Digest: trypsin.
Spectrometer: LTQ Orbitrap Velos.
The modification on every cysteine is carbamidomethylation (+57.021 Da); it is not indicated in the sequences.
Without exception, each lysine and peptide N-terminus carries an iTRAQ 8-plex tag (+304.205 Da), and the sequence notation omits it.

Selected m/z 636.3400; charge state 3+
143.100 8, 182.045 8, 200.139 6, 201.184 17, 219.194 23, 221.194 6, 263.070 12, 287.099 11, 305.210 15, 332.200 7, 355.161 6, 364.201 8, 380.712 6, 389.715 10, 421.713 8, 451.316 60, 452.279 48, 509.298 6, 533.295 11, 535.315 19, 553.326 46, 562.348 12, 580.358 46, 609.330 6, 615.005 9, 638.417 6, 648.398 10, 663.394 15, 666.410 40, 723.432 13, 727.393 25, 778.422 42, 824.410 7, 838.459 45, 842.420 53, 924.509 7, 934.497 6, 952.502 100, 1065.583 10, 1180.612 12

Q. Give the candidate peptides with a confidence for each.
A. FTIGDNIDM[Oxidation]EK
Reliability: confident, 99%

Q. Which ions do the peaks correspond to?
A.
int(DM[Oxidation])	263.07
int(GDN)	287.10
tag ion	305.21
y3-CH4SO++	332.20
y3++	364.20
y4-CH4SO++	389.72
y4++	421.71
y1+	451.32
b1+	452.28
b2-H2O+	535.32
b2+	553.33
y2-H2O+	562.35
y2+	580.36
parent-CH4SO+++	615.01
a3+	638.42
b3-H2O+	648.40
y3-CH4SO+	663.39
b3+	666.41
b4+	723.43
y3+	727.39
y4-CH4SO+	778.42
y4-H2O+	824.41
b5+	838.46
y4+	842.42
a6+	924.51
b6-H2O+	934.50
b6+	952.50
b7+	1065.58
b8+	1180.61

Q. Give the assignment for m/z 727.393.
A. The ion y3+ gives the peak at m/z 727.393; it corresponds to the last 3 residues (MEK), charge 1+.

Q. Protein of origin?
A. SHSP domain-containing protein (PTTT1_LOCUS29852, A0A8J9X3Q3), residues 113 to 123.